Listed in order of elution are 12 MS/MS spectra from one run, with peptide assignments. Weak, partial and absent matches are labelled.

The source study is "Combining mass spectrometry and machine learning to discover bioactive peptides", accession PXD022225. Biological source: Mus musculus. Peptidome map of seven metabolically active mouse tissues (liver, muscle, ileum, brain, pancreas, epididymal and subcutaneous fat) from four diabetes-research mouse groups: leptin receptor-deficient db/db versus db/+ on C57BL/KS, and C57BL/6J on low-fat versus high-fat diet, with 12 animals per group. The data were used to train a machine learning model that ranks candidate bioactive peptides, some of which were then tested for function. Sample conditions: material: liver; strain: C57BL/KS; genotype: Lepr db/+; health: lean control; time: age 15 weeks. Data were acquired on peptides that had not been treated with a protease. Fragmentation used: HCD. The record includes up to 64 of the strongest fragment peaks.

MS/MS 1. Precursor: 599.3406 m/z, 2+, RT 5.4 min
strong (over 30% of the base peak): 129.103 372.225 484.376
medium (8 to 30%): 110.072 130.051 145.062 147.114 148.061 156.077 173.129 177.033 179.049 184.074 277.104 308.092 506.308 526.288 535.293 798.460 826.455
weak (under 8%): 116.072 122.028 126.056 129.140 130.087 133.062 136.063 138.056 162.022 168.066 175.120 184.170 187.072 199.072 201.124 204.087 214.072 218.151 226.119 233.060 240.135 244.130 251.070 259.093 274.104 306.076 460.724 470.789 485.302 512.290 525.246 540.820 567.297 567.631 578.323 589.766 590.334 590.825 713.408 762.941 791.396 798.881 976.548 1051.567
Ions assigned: 147.11 = y1 | 218.15 = y2 | 372.23 = y4 | 470.79 = y9²⁺ | 506.31 = y10²⁺ | 187.07 = b2 | 826.46 = b8 | 1051.57 = b11 | 526.29 = b11²⁺ | 129.10 = y1-H2O | 130.09 = y1-NH3 | 201.12 = y2-NH3 | 798.46 = a8 | 590.33 = p-H2O²⁺ | 590.83 = p-NH3²⁺ | 226.12 = internal PGA
Assignment: GEAGKRQVPGAK - probable, 90%

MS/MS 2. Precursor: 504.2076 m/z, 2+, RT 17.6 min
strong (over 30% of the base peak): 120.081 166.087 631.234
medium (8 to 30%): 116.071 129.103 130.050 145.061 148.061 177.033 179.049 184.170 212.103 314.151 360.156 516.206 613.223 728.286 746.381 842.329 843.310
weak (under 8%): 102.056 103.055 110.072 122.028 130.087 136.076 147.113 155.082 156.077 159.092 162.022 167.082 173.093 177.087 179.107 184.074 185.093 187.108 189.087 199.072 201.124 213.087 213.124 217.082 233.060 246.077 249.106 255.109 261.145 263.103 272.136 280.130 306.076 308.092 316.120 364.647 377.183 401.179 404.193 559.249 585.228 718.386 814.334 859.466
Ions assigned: 166.09 = y1 | 280.13 = y2 | 377.18 = y3 | 272.14 = b2 | 401.18 = b3 | 516.21 = b4 | 631.23 = b5 | 316.12 = b5²⁺ | 728.29 = b6 | 364.65 = b6²⁺ | 842.33 = b7 | 263.10 = y2-NH3 | 360.16 = y3-NH3 | 255.11 = b2-NH3 | 613.22 = b5-H2O | 814.33 = a7 | 185.09 = internal DP-CO | 212.10 = internal PN | 213.09 = internal DP | 102.06 = Imm-E | 120.08 = Imm-F
Assignment: DREDDPNF - probable, 90%

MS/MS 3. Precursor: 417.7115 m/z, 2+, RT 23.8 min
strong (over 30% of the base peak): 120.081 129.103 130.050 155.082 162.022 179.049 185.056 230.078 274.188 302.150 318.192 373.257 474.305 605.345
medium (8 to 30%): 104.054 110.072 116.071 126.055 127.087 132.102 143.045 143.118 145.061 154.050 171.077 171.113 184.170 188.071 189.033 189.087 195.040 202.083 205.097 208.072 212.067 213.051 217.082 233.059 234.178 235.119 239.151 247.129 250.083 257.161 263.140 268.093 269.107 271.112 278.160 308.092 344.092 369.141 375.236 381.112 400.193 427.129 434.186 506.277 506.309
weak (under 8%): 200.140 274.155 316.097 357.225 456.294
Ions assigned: 274.19 = y2 | 373.26 = y3 | 474.31 = y4 | 605.35 = y5 | 230.08 = b2 | 257.16 = y2-NH3 | 456.29 = y4-H2O | 212.07 = b2-H2O | 213.05 = b2-NH3 | 344.09 = b3-NH3 | 202.08 = a2 | 357.23 = internal TVR | 104.05 = Imm-M
Assignment: DNMTVRV - probable, 85%

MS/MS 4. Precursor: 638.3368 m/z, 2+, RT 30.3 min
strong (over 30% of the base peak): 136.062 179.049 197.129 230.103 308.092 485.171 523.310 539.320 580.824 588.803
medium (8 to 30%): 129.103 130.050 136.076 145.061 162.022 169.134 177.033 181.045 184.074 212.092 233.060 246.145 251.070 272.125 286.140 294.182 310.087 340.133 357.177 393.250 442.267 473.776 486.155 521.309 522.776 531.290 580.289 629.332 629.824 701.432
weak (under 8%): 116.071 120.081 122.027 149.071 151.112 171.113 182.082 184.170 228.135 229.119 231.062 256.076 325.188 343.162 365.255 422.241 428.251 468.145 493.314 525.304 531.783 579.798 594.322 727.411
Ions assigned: 701.43 = y6 | 523.31 = y9²⁺ | 580.82 = y10²⁺ | 231.06 = b2 | 522.78 = b9²⁺ | 579.80 = b10²⁺ | 629.33 = p-H2O²⁺ | 629.82 = p-NH3²⁺
Assignment: DDTSRSIIRNV - probable, 85%

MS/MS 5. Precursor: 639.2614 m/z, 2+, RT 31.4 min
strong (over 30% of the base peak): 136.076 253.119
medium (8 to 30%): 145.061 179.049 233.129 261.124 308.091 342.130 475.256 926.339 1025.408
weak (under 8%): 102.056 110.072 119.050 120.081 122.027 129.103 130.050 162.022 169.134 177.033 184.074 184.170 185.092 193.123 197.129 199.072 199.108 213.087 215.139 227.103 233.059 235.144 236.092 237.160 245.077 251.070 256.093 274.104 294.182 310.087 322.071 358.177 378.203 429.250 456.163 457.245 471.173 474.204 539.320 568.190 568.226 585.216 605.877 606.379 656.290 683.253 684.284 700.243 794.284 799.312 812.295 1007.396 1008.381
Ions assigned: 253.12 = y2 | 213.09 = b2 | 342.13 = b3 | 568.23 = b5 | 683.25 = b6 | 812.30 = b7 | 926.34 = b8 | 1025.41 = b9 | 794.28 = b7-H2O | 1007.40 = b9-H2O | 1008.38 = b9-NH3 | 185.09 = a2 | 199.11 = internal PE-CO | 227.10 = internal PE | 245.08 = internal ED | 471.17 = internal EPED | 585.22 = internal PEDEN | 684.28 = internal PEDENV | 102.06 = Imm-E | 136.08 = Imm-Y
Assignment: DPEPEDENVYA - probable, 95%

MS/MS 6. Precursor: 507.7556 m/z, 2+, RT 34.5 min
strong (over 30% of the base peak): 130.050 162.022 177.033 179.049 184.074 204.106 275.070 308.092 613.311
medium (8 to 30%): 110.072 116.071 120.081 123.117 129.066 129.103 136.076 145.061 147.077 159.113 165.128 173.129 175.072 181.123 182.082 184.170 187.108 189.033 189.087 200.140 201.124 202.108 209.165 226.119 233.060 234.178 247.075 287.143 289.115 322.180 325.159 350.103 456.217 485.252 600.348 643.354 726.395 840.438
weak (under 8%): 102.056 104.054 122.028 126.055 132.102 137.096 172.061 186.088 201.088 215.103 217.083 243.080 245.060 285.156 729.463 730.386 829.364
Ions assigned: 182.08 = y1 | 485.25 = y3 | 613.31 = y4 | 726.40 = y5 | 840.44 = y6 | 175.07 = b2 | 289.12 = b3 | 147.08 = a2 | 120.08 = Imm-F | 136.08 = Imm-Y
Assignment: SSNIQRFY - probable, 95%

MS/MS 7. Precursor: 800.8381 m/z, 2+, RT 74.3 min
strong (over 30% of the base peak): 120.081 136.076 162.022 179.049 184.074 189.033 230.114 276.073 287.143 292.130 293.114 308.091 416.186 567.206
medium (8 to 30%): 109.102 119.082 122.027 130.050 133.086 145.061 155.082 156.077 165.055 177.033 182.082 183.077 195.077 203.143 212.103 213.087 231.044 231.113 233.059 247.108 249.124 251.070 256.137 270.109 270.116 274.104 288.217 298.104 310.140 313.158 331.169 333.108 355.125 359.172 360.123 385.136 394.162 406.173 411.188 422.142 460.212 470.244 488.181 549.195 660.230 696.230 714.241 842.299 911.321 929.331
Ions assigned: no ion series assigned
Assignment: no reliable match

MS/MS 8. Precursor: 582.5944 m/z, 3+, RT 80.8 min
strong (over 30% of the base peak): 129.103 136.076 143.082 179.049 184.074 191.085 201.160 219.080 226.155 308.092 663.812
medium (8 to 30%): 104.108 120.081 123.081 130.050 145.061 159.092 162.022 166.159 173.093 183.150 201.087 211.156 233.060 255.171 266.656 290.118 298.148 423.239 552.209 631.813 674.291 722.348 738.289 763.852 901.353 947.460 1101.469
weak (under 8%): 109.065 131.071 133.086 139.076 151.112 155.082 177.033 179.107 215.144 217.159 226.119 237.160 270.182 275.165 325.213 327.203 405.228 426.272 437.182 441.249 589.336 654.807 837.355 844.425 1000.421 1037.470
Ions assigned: no ion series assigned
Assignment: unassigned

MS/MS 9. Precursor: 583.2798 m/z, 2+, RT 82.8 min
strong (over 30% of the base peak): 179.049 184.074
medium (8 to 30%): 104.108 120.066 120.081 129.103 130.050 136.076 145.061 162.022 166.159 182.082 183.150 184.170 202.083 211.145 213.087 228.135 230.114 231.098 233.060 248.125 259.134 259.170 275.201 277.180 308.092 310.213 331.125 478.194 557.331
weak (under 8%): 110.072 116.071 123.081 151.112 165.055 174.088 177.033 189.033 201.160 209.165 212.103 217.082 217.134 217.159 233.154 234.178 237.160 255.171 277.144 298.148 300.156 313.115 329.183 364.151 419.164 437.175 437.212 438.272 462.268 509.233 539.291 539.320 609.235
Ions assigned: 120.07 = y1 | 248.13 = y2 | 557.33 = y5 | 202.08 = b2 | 331.13 = b3 | 478.19 = b4 | 609.24 = b5 | 230.11 = y2-H2O | 231.10 = y2-NH3 | 329.18 = y3-H2O | 539.32 = y5-H2O | 184.07 = b2-H2O | 313.12 = b3-H2O | 174.09 = a2 | 310.21 = internal PIV | 364.15 = internal SEF | 438.27 = internal PIVQ | 120.08 = Imm-F
Assignment: NSEFMPIVQT - probable, 95%

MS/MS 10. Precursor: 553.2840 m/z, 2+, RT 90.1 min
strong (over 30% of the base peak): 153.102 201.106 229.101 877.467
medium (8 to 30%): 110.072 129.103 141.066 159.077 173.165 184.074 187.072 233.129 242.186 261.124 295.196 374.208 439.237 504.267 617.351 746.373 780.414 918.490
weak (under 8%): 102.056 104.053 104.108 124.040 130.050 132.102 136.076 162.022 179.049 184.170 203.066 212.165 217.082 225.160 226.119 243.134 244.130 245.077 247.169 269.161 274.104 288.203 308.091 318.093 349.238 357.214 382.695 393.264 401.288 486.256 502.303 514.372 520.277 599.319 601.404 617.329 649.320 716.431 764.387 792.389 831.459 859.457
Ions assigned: 132.10 = y1 | 504.27 = y4 | 617.35 = y5 | 780.41 = y6 | 877.47 = y7 | 439.24 = y7²⁺ | 229.10 = b2 | 243.13 = y2-H2O | 486.26 = y4-H2O | 859.46 = y7-H2O | 201.11 = a2 | 357.21 = internal LKD | 374.21 = internal PYL | 502.30 = internal PYLK | 520.28 = internal YLKD | 617.33 = internal PYLKD | 746.37 = internal PYLKDE | 102.06 = Imm-E | 104.05 = Imm-M | 136.08 = Imm-Y
Assignment: PMPYLKDEL - probable, 95%

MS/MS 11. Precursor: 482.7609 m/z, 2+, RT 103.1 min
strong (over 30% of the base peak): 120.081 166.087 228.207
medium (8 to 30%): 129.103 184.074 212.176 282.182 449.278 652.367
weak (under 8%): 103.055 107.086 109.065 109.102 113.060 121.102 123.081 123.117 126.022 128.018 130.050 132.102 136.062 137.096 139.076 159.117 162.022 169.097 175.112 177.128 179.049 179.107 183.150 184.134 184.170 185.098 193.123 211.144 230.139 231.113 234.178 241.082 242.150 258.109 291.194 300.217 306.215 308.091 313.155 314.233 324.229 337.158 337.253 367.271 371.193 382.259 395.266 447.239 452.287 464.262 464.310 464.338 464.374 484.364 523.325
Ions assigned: 166.09 = y1 | 313.16 = y2 | 169.10 = b2 | 282.18 = b3 | 395.27 = b4 | 523.33 = b5 | 652.37 = b6 | 367.27 = a4 | 324.23 = internal PII | 371.19 = internal IQE | 452.29 = internal PIIQ | 120.08 = Imm-F
Assignment: APIIQEFF - probable, 90%

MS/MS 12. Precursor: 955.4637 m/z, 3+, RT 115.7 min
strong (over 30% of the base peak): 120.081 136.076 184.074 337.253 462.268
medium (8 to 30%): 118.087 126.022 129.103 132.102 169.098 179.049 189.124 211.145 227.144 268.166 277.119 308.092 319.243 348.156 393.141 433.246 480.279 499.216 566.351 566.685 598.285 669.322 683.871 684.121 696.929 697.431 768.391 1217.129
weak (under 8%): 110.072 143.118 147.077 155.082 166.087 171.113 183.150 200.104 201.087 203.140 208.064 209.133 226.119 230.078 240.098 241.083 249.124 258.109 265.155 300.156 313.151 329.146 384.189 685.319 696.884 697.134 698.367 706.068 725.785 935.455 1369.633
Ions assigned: no ion series assigned
Assignment: unidentified